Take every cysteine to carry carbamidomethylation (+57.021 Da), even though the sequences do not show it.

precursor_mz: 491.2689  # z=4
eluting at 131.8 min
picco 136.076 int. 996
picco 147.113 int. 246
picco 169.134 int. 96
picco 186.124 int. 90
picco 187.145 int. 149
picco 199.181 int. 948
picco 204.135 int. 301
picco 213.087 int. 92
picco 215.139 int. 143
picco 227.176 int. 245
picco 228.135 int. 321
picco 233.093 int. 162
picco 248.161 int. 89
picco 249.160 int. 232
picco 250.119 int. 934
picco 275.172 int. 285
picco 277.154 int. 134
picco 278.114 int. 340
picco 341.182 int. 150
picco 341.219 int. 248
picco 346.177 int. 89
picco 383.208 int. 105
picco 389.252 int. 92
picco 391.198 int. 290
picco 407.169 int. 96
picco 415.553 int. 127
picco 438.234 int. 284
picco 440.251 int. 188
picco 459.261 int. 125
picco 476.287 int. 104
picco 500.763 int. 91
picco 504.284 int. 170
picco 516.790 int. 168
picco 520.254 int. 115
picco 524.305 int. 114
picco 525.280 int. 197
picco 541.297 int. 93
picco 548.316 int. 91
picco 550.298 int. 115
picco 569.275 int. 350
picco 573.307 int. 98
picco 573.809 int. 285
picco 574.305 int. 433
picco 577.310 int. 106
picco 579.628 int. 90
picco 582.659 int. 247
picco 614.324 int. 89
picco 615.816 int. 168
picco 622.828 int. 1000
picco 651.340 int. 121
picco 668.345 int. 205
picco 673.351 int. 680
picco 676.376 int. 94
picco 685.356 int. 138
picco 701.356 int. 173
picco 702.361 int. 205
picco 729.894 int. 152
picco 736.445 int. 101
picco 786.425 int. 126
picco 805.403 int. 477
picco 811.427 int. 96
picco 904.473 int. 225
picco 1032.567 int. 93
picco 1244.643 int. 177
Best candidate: LLNYITPDKVHVMYAGK
Assignment confidence: confident
Mods: none | Precursor error: +1.0 ppm | Intensity explained: 76% | Backbone bonds with an ion: 15 of 16 | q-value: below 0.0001 | Order not shown by the fragments: none
Annotation:
| m/z | ion |
|---|---|
| 136.08 | Y immonium |
| 147.11 | y1 |
| 186.12 | y2-H2O |
| 187.15 | internal IT-CO |
| 199.18 | a2 |
| 204.14 | y2 |
| 213.09 | internal PD |
| 215.14 | internal IT |
| 227.18 | b2 |
| 228.14 | internal LN |
| 249.16 | internal YI-CO |
| 250.12 | internal NY-CO |
| 275.17 | y3 |
| 277.15 | internal YI |
| 278.11 | internal NY |
| 341.18 | internal PDK |
| 341.22 | b3 |
| 391.20 | internal LNY |
| 415.55 | y11^3+ |
| 438.23 | y4 |
| 440.25 | internal PDKV |
| 476.29 | a4 |
| 504.28 | b4 |
| 516.79 | y9^2+ |
| 569.28 | y5 |
| 574.31 | y10^2+ |
| 577.31 | internal PDKVH |
| 622.83 | y11^2+ |
| 668.35 | y6 |
| 673.35 | y12^2+ |
| 676.38 | internal PDKVHV |
| 729.89 | y13^2+ |
| 805.40 | y7 |
| 811.43 | y14^2+ |
| 904.47 | y8 |
| 1032.57 | y9 |
| 1244.64 | y11 |

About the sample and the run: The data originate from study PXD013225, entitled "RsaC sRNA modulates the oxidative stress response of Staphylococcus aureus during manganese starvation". Sample origin: Staphylococcus aureus. Sample conditions: material: cytoplasmic proteins; method: label-free nanoLC-MS/MS. Enzymatic digestion was performed using trypsin.